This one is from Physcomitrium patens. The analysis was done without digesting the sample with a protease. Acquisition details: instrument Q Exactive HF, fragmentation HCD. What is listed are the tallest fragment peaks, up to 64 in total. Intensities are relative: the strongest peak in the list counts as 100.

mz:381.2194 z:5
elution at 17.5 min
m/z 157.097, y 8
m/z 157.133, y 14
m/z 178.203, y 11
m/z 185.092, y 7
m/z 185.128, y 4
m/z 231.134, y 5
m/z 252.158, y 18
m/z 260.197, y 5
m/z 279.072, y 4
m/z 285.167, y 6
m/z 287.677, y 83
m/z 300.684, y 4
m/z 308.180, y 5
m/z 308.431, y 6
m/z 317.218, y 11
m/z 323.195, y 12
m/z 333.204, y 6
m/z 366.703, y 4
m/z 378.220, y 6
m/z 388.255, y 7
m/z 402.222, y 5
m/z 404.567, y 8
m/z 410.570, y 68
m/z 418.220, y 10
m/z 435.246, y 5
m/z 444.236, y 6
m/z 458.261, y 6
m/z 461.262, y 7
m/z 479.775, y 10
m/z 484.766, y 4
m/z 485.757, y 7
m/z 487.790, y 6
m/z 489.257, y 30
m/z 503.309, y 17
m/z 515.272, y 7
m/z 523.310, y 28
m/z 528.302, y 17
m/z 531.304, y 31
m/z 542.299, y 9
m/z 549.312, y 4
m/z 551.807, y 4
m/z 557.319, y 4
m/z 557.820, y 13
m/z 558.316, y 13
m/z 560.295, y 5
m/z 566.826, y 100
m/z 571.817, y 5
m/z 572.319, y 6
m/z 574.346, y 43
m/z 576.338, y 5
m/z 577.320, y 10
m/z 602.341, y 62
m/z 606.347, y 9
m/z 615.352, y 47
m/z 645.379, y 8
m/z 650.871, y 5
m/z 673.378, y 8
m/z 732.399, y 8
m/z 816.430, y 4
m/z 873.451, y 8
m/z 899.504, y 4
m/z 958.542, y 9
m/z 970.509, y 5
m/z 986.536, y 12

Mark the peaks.
260.20 y2 | 317.22 y3 | 388.26 y4 | 576.34 y6 | 487.79 y9++ | 523.31 y10++ | 566.83 y11++ | 378.22 y11+++ | 615.35 y12++ | 410.57 y12+++ | 650.87 y13++ | 285.17 b3 | 489.26 b5 | 602.34 b6 | 673.38 b7 | 557.82 y11-H2O++ | 606.35 y12-H2O++ | 461.26 a5 | 574.35 a6 | 645.38 a7 | 157.10 internal PS-CO | 157.13 internal LA-CO | 185.09 internal PS | 185.13 internal LA | 418.22 internal GRFG | 558.32 y11-H2O++ 13C

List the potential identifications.
AGRFGLAPSANRKSTAGLK (0.99)

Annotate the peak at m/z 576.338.
Ion: y6. m/z: 576.338. Corresponds to the last 6 residues (STAGLK), charge 1+.

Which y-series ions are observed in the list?
y2, y3, y4, y6, y9, y10, y11, y12 and y13.